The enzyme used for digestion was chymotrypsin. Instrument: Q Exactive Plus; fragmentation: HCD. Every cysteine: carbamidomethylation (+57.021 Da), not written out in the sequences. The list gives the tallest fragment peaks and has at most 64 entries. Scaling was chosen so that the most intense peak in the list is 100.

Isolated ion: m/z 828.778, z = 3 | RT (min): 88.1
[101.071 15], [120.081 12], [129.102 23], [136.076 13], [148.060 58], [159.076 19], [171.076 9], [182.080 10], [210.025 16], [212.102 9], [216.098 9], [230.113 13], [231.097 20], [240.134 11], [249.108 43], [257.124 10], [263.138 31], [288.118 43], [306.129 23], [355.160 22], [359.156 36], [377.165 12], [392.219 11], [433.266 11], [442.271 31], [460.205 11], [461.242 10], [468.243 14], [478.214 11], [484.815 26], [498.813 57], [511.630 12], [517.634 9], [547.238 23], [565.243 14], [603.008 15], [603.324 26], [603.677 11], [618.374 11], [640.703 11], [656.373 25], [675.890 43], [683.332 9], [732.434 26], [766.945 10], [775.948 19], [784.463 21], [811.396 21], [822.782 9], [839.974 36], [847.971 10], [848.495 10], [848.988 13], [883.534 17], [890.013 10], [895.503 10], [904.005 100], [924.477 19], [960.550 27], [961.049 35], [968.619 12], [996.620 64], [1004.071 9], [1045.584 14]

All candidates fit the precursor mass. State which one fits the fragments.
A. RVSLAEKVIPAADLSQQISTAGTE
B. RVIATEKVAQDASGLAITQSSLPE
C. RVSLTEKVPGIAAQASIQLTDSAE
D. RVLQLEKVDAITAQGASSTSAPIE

The answer is RVSLAEKVIPAADLSQQISTAGTE, option A. How many b and y ions does each candidate match? 20 for A, 1 for B, 2 for C and 1 for D.

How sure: 0.99
Peaks accounted for: 904.005 b17(2+), 996.620 b9, 148.060 y1, 498.813 b9(2+), 288.118 y3-H2O, 249.108 y2, 675.890 b13(2+), 839.974 b16(2+), 359.156 y4-H2O, 961.049 b18(2+) iso1, 442.271 b8(2+), 960.550 b18(2+), 732.434 b14(2+), 656.373 b6, 306.129 y3, 547.238 y6-H2O, 355.160 int(PAAD), 784.463 b7, 231.097 y2-H2O, 775.948 b15(2+), 159.076 int(GT), 883.534 b8, 101.071 immonium Q, 1045.584 b20-H2O(2+), 468.243 int(PAADL), 565.243 y6, 230.113 int(TAG), 377.165 y4, 120.081 b2-NH3(2+), 968.619 a9, 460.205 y5-H2O, 478.214 y5, 618.374 b12(2+), 240.134 int(PAA), 433.266 b8-H2O(2+), 257.124 int(QQ), 766.945 b15-H2O(2+), 216.098 int(SQ), 212.102 int(TAG-H2O), 822.782 p-H2O(3+), 1004.071 b19(2+)